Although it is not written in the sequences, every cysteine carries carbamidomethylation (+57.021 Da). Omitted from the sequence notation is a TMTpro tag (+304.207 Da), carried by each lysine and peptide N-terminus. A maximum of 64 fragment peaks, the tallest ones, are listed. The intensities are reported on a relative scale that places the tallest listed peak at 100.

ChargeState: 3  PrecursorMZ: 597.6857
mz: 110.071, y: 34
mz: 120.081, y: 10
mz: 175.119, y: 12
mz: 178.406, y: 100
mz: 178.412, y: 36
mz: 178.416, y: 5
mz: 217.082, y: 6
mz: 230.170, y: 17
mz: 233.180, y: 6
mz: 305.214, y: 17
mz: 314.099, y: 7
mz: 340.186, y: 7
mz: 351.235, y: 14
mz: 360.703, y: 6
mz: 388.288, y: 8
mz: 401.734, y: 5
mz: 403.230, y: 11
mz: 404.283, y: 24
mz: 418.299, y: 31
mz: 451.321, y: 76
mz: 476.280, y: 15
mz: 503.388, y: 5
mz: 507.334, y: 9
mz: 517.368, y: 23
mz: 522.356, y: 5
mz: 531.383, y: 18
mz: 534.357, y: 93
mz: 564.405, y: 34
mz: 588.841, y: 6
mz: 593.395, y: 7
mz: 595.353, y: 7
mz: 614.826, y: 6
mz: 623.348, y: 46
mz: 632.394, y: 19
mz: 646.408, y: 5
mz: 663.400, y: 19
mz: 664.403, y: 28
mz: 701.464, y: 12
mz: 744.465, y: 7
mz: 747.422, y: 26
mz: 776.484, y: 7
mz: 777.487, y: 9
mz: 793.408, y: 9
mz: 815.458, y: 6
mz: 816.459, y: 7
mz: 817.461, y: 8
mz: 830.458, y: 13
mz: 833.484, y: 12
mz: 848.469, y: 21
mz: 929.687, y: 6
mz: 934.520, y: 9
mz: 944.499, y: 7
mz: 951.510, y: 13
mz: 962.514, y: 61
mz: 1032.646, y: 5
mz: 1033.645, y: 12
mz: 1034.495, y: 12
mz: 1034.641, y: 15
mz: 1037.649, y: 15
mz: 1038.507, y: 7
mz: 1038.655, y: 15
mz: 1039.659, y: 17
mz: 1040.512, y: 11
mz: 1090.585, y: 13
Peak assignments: 110.071 is imm. H | 120.081 is imm. F | 305.214 is intact tag | 340.186 is int. PLE | 351.235 is y3++ | 451.321 is y1 | 476.280 is b2 | 564.405 is y2 | 595.353 is a3 | 623.348 is b3 | 701.464 is y3 | 816.459 is b5-NH3 | 833.484 is b5 | 1090.585 is b7
Peptide candidates:
1) GNFPLEQHLK - high
Modifications: only the fixed ones | Molecular formula: C70[13C]14H133N17[15N]4O21 | Calculated monoisotopic mass: 1790.0336 Da | Cleavages seen: 6 of 9 | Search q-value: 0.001 | From protein: Presequence protease, mitochondrial (PITRM1, Q5JRX3) | Residues: 269-278 | Organism: Homo sapiens | Measured neutral mass: 1790.035 Da | Specificity: one end was not made by the enzyme | Order not shown by the fragments: G1-N2, P4-L5, E6-Q7

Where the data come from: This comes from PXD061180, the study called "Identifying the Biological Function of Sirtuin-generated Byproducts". The sample was sourced from Homo sapiens. Experimental condition: strain: HCT116; material: cell lysate; extract: soluble fraction after 48-58 °C heat gradient; multiplexed treatments: water control, O-acetyl-ADP-ribose, ADP-ribose, nicotinamide, NAD, AMP (1 mM each). Proteins were subjected to digestion with trypsin. Instrument = Orbitrap Fusion Lumos; fragmentation = HCD.